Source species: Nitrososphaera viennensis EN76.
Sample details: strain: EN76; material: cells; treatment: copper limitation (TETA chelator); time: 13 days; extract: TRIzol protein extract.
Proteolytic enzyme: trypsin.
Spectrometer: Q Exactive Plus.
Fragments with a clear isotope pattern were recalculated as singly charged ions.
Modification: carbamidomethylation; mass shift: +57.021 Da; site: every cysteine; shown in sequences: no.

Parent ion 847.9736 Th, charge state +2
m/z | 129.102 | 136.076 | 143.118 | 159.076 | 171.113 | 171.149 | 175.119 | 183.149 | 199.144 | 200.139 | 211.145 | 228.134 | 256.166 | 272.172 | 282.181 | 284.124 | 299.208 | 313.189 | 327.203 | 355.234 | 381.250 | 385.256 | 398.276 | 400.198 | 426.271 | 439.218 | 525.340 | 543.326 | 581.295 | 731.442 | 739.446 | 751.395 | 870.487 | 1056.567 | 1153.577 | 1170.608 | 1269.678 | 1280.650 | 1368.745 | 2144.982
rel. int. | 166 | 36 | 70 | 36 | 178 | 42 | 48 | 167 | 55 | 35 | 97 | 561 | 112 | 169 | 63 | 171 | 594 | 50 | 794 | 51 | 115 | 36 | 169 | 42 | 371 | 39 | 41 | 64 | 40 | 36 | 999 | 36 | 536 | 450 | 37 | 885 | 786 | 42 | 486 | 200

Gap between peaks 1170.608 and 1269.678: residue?
The difference is 99.070, which corresponds to valine (V), residue mass 99.068.

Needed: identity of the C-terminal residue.
R = arginine.

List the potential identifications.
VAGVVVNWMPVSALPR
Probability: 99%

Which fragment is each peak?
a2 143.118 | SA internal 159.076 | b2 171.113 | VV-CO internal 171.149 | y1 175.119 | LP-CO internal 183.149 | VV internal 199.144 | a3 200.139 | LP internal 211.145 | b3 228.134 | GVV internal 256.166 | y2 272.172 | ALP internal 282.181 | a4 299.208 | VVN internal 313.189 | b4 327.203 | GVVV internal 355.234 | y3 385.256 | a5 398.276 | VNW internal 400.198 | b5 426.271 | b6 525.340 | y5 543.326 | y7 739.446 | y8 870.487 | y9 1056.567 | y10-NH3 1153.577 | y10 1170.608 | y11 1269.678 | y12 1368.745